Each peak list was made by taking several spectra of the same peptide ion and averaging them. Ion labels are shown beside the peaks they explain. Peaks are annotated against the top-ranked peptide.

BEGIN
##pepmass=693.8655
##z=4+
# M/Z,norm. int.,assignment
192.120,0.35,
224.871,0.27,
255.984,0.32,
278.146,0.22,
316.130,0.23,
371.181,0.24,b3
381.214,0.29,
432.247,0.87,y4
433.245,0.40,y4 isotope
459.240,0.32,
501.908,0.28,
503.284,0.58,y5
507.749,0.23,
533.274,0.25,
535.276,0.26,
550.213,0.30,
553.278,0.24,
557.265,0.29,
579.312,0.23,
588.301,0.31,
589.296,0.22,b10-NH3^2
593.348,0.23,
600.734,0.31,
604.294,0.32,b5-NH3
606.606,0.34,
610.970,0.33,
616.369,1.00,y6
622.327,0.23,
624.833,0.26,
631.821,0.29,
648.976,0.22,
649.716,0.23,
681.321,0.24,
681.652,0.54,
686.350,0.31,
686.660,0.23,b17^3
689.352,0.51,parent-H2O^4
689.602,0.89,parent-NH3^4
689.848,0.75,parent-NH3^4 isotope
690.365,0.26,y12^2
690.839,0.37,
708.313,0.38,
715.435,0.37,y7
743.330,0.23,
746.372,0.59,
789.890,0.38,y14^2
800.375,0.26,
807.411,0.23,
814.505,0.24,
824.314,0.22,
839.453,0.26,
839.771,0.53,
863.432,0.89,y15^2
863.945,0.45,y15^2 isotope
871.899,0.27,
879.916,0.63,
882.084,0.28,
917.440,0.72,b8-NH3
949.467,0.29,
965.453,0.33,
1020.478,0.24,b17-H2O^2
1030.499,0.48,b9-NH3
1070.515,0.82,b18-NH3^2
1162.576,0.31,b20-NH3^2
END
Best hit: QELLHANQIFAQHPM[+15.9949]WPVIAVTGR
ID confidence: 0.60
Also possible: QELLHANQIFAQHPMW[+15.9949]PVIAVTGR (0.30)

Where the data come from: Organism of origin: Zea mays. MS2 fragmentation method: CID.